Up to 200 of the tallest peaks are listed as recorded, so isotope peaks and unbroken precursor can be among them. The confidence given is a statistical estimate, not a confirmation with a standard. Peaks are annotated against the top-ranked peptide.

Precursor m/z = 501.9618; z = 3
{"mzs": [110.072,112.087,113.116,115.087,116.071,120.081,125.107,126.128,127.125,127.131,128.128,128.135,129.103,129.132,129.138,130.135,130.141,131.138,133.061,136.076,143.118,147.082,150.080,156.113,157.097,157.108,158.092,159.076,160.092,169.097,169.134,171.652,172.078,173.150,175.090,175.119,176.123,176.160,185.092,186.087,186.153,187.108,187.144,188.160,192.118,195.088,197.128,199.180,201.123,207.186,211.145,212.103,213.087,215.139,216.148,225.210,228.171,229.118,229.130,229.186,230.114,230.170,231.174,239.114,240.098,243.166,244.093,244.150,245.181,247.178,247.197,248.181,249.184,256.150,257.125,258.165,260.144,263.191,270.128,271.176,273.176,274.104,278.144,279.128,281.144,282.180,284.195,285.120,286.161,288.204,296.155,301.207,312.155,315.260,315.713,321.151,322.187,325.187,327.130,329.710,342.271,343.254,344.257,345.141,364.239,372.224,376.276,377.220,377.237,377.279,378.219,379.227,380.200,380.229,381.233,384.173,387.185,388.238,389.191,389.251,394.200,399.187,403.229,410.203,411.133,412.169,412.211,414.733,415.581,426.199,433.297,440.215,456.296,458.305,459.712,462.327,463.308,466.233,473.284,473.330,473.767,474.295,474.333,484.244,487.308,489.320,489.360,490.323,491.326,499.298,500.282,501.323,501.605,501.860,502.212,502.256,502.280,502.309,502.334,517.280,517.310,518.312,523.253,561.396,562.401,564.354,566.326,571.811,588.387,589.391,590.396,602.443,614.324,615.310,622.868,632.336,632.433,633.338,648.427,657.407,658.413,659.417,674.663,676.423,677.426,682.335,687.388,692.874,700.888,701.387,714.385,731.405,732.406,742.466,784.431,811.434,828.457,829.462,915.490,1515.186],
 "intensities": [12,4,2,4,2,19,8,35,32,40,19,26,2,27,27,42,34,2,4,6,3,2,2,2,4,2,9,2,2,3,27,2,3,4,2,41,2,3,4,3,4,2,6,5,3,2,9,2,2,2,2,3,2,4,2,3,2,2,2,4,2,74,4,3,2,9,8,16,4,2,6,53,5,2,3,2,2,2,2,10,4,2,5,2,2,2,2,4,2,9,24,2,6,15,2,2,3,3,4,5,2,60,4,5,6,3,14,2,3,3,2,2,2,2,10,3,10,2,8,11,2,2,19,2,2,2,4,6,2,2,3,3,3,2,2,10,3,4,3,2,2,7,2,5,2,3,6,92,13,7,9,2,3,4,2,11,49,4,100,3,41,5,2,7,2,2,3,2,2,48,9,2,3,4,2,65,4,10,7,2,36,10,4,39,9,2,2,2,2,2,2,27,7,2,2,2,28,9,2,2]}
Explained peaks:
- y1, 175.12
- y2, 288.20
- y3, 389.25
- y4, 517.31
- y5, 632.34
- y6, 731.41
- y7, 828.46
- y7^2, 414.73
- y8, 915.49
- b1, 343.25
- b2, 490.32
- b3, 589.39
- b4, 676.42
- y1-18, 157.11
- y1-17, 158.09
- y2-17, 271.18
- y3-17, 372.22
- y4-18, 499.30
- y4-17, 500.28
- y5-18, 614.32
- y5-17, 615.31
- y6-17, 714.39
- y7-17, 811.43
- b4-18, 658.41
- a1, 315.26
- a2, 462.33
- a3, 561.40
- a4, 648.43
- internal-SP-28, 157.10
- internal-VS-18, 169.10
- internal-PV-28, 169.13
- internal-SP, 185.09
- internal-VS, 187.11
- internal-TI-28, 187.14
- internal-PV, 197.13
- internal-QT-18, 212.10
- internal-TI, 215.14
- internal-QT, 230.11
- internal-DQ, 244.09
- internal-PVD, 312.16
- internal-DQT-18, 327.13
- internal-DQT, 345.14
- internal-SPVD, 399.19
- internal-PVDQ, 440.22
- immonium R-17, 112.09
- immonium F, 120.08
- cleaved tag, 230.17
- reporter ion, 126.13
- reporter ion, 127.13
- reporter ion, 127.13
- reporter ion, 128.13
- reporter ion, 128.14
- reporter ion, 129.13
- reporter ion, 129.14
- reporter ion, 130.14
- reporter ion, 130.14
- reporter ion, 131.14
- y1 M+1, 176.12
- cleaved tag M+1, 231.17
- b1 M+1, 344.26
- b2 M+1, 491.33
- y4 M+1, 518.31
- a3 M+1, 562.40
- b3 M+1, 590.40
- y5 M+1, 633.34
- b4-18 M+1, 659.42
- b4 M+1, 677.43
- y6 M+1, 732.41
- y7 M+1, 829.46
Peptide: (tmt)-IFVSPVDQTIR
Match confidence: near certain
Other contenders: none in contention
Molecular formula: C66[13C]4H115N16[15N]O19
Precursor error: -1.6 ppm
Share of listed intensity explained: 64%
Bond coverage: 10 of 10
Species: Synechococcus elongatus
Observed mass: 1502.864 Da

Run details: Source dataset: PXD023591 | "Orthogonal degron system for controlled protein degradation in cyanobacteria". Species: Synechococcus elongatus PCC 7942 = FACHB-805. Sample conditions: strain: PCC 7942; method: TMT labelling, nanoLC-MS/MS Q Exactive HF-X, HCD DDA; mixed conditions: uninduced, 2 h induced, 4 h induced degron system (3 replicates each). Digestion protease: trypsin.